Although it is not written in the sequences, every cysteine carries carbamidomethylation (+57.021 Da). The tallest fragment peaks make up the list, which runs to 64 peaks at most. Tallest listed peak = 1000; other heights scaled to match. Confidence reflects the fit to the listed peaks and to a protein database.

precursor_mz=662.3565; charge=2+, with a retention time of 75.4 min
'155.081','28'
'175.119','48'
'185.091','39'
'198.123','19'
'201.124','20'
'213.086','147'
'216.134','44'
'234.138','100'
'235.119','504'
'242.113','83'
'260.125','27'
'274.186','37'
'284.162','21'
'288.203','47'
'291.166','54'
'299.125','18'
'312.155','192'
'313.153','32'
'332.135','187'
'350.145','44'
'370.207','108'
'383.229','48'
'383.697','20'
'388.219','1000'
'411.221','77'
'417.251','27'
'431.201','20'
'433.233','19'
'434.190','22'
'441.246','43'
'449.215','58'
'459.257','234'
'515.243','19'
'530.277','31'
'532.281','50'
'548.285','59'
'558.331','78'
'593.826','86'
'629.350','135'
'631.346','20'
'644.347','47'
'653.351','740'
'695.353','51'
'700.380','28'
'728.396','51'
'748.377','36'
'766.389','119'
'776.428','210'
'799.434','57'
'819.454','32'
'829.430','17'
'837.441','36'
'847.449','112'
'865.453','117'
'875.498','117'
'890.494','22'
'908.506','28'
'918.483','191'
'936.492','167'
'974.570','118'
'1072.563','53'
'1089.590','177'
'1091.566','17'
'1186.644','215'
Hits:
1. HPDVVFAVAPGSK (almost certain)
Mods: none | Elemental formula: C61H94N16O17 | Monoisotopic mass: 1322.6983 Da | Error: +0.1 ppm | Matched intensity: 85% | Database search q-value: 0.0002 | Protein match: Aconitate hydratase A (aco, O67656) | Protein positions: 319-331 | Organism: Aquifex aeolicus | Specificity: one end was not made by the enzyme | Order not shown by the fragments: G11-K13
Assigned peaks:
291.17  y3 +GSK
388.22  y4 +P
459.26  y5 +A
558.33  y6 +V
776.43  y8 +FA
875.50  y9 +V
974.57  y10 +V
1089.59  y11 +D
1186.64  y12 +P
593.83  y12^2
235.12  b2 +HP
350.15  b3 +D
449.22  b4 +V
548.29  b5 +V
695.35  b6 +F
766.39  b7 +A
383.70  b7^2
865.45  b8 +V
433.23  b8^2
936.49  b9 +A
216.13  y2-H2O
370.21  y4-H2O
441.25  y5-H2O
332.14  b3-H2O
431.20  b4-H2O
530.28  b5-H2O
748.38  b7-H2O
847.45  b8-H2O
918.48  b9-H2O
1072.56  b11-H2O
653.35  prec-H2O^2
155.08  internal PG
185.09  internal PD-CO
213.09  internal PD
242.11  internal PGS
312.16  internal PDV
313.15  internal APGS
411.22  internal PDVV
417.25  internal VVFA

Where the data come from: Sample species: Aquifex aeolicus. Experimental condition: strain: VF5; material: cells; medium: SME mineral medium with thiosulfate under H2/CO2; time: late exponential phase; extract: total protein extract (5% SDS), S-Trap digestion. Protein cleavage by trypsin. Mass spectrometer Q Exactive, fragmentation HCD.